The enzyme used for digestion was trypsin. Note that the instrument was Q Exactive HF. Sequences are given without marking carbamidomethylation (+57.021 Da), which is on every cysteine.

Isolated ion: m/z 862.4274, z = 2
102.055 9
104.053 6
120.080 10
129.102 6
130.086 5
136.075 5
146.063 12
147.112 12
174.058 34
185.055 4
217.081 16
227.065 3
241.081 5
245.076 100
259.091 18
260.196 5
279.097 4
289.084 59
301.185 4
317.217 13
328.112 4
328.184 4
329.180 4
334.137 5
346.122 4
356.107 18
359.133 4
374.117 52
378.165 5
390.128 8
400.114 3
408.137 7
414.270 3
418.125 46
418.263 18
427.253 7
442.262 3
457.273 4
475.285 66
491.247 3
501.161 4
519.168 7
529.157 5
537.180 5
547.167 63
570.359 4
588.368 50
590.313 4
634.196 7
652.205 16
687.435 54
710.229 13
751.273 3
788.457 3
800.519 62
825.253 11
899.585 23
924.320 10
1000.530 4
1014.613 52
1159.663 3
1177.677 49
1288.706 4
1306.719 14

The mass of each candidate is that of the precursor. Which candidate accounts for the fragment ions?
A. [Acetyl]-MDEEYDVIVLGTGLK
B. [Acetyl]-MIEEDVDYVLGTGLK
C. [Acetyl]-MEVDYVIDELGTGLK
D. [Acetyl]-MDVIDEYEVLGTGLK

A, [Acetyl]-MDEEYDVIVLGTGLK.

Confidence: 0.99
Peak annotations: 245.076: internal-DE, 475.285: y(5), 547.167: b(4), 800.519: y(8), 289.084: b(2), 687.435: y(7), 374.117: internal-DEE, 1014.613: y(10), 588.368: y(6), 1177.677: y(11), 418.125: b(3), 174.058: b(1), 899.585: y(9), 418.263: y(4), 356.107: internal-DEE-18, 259.091: internal-EE, 217.081: internal-DE-28, 1306.719: y(12), 317.217: y(3), 710.229: b(5), 147.112: y(1), 146.063: a(1), 825.253: b(6), 924.320: b(7), 102.055: imm(E), 390.128: a(3), 408.137: internal-EYD, 427.253: internal-DVIV, 129.102: y(1)-18, 104.053: imm(M), 241.081: internal-EE-18, 378.165: internal-YDV, 130.086: y(1)-17, 136.075: imm(Y), 260.196: y(2), 529.157: b(4)-18, 537.180: internal-DEEY, 457.273: y(5)-18, 328.184: internal-DVI, 570.359: y(6)-18, 329.180: internal-LGTG, 1288.706: y(12)-18, 279.097: internal-YD, 227.065: internal-DE-18, 491.247: internal-YDVI, 400.114: b(3)-18, 1159.663: y(11)-18